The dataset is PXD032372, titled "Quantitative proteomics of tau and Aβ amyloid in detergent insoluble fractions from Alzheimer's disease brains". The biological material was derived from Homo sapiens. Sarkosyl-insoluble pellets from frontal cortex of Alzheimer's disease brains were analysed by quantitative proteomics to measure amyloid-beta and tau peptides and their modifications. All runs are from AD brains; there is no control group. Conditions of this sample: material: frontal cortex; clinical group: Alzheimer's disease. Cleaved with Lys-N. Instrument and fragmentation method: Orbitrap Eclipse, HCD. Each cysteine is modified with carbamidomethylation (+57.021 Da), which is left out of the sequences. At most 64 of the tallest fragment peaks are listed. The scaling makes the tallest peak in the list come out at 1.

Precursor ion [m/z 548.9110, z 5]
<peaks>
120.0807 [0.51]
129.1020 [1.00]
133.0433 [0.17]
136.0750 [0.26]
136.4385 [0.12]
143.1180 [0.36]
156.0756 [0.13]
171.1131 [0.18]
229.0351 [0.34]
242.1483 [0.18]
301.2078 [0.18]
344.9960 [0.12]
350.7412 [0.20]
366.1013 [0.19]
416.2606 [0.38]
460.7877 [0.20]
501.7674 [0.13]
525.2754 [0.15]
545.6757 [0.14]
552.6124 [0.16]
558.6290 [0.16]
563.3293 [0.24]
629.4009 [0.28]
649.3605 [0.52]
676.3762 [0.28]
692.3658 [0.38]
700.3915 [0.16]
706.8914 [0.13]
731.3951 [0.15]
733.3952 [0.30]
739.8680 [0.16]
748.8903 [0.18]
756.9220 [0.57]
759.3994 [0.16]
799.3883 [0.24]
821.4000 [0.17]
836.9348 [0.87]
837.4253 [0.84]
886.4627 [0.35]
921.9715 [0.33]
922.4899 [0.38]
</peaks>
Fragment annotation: 649.3605 [y10²⁺], 756.9220 [y12²⁺ +NT], 836.9348 [y13²⁺ +C], 886.4627 [y14²⁺ +V], 921.9715 [y15²⁺ +A], 129.1020 [b2²⁺ +KK], 629.4009 [b6], 171.1131 [b3-NH3²⁺], 242.1483 [int. GLA], 133.0433 [immonium C(cam)], 136.0750 [immonium Y]
Sequences that fit:
#1 KKTTGLVGLAVCNTPHERLRILYT | 90%
Modifications: only the fixed ones; Molecular formula: C121H206N36O34S; Calculated monoisotopic mass: 2739.5218 Da; Precursor error: -1.2 ppm; Explained intensity: 39%; Backbone bonds with an ion: 7 of 23; From protein: NADH dehydrogenase [ubiquinone] 1 alpha subcomplex subunit 5 (NDUFA5, Q16718); Stretches of unproven order: T3-L6, V7-L9, N13-T14, P15-T24